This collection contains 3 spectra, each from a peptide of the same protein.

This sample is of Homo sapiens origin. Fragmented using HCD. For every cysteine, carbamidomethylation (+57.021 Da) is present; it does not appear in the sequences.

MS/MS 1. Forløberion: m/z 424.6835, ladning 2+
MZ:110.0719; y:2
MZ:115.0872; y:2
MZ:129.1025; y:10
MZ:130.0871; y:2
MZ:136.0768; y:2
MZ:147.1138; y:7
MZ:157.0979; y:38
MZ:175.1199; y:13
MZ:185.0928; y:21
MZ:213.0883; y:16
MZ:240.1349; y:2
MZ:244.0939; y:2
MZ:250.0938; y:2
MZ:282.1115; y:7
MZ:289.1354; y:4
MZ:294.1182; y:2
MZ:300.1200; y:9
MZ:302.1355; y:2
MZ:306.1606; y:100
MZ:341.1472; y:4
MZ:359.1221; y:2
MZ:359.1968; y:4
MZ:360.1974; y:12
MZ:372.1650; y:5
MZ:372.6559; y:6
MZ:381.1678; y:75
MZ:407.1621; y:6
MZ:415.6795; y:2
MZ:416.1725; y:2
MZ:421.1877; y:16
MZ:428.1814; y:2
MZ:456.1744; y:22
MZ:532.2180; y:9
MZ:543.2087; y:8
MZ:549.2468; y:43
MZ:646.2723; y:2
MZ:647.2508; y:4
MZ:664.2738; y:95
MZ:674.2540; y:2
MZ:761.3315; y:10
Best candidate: SPDQDMR
P(correct): 99%
Ion assignments:
306.16	y(2)
664.27	y(5)
381.17	y(6)++
549.25	y(4)
157.10	a(2)
456.17	internal-PDQD
185.09	b(2)
213.09	internal-PD
421.19	y(3)
175.12	y(1)
761.33	y(6)
532.22	y(4)-NH3
300.12	b(3)
543.21	b(5)
282.11	b(3)-H2O
372.66	y(6)-NH3++
372.17	y(6)-H2O++
647.25	y(5)-NH3
341.15	internal-PDQ
289.14	y(2)-NH3
428.18	b(4)
244.09	internal-DQ
415.68	p-H2O++
359.12	internal-DQD
674.25	b(6)
416.17	p-NH3++

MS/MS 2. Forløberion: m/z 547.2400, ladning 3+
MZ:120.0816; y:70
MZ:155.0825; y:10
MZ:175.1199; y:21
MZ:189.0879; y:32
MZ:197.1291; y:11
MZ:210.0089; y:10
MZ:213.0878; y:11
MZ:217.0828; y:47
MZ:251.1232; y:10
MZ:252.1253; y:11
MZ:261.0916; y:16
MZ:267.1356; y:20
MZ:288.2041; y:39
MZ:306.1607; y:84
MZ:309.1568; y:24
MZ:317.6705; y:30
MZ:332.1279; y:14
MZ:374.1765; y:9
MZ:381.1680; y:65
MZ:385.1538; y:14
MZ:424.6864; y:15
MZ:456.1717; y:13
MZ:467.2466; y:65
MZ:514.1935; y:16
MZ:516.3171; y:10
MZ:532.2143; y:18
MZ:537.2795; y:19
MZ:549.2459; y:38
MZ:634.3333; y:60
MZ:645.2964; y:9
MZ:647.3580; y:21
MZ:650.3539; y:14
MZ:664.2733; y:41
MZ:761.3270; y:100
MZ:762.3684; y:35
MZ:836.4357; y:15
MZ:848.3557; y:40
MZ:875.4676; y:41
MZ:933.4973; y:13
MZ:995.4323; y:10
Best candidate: EAAMELFSPDQDMR
P(correct): 90%
Ion assignments:
761.33	y(6)
306.16	y(2)
120.08	imm(F)
381.17	y(6)++
664.27	y(5)
848.36	y(7)
549.25	y(4)
175.12	y(1)
532.21	b(5)
261.09	internal-ME
514.19	b(5)-H2O
424.69	y(7)++
385.15	b(4)-H2O
332.13	internal-AME
456.17	internal-PDQD
213.09	internal-PD
995.43	y(8)
374.18	internal-MEL
645.30	b(6)

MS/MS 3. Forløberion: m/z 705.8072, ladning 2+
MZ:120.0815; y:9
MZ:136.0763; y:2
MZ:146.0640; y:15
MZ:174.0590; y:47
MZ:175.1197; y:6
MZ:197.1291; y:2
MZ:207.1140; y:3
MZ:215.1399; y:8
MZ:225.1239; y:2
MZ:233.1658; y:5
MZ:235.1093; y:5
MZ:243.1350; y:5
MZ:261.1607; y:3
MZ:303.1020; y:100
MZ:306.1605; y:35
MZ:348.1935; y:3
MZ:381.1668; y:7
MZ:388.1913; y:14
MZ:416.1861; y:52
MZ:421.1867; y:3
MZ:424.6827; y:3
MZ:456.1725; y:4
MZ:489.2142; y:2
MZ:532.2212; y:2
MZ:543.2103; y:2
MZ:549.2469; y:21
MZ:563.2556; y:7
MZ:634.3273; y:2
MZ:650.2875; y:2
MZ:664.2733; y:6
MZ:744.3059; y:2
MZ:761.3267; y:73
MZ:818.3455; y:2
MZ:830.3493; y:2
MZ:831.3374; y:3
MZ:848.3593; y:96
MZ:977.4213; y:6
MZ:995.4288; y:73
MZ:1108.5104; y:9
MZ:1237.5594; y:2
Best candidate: [Acetyl]-MELFSPDQDMR
P(correct): 99%
Ion assignments:
303.10	b(2)
848.36	y(7)
995.43	y(8)
761.33	y(6)
416.19	b(3)
174.06	b(1)
306.16	y(2)
549.25	y(4)
146.06	a(1)
388.19	a(3)
1108.51	y(9)
120.08	imm(F)
215.14	internal-EL-CO
381.17	y(6)++
563.26	b(4)
664.27	y(5)
175.12	y(1)
977.42	y(8)-H2O
243.14	internal-EL
235.11	internal-FS
233.17	internal-LF-CO
456.17	internal-PDQD
424.68	y(7)++
261.16	internal-LF
348.19	internal-LFS
421.19	y(3)
831.34	y(7)-NH3
207.11	internal-FS-CO
744.31	y(6)-NH3
830.35	y(7)-H2O
532.22	y(4)-NH3
489.21	y(8)-H2O++
225.12	internal-EL-H2O
650.29	b(5)
1237.56	y(10)

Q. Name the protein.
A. Uteroglobin (SCGB1A1, P11684).

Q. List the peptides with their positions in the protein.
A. EAAMELFSPDQDMR (43-56), MELFSPDQDMR (46-56), SPDQDMR (50-56).

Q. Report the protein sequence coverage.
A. Coverage: 14 of 91 residues, 15%.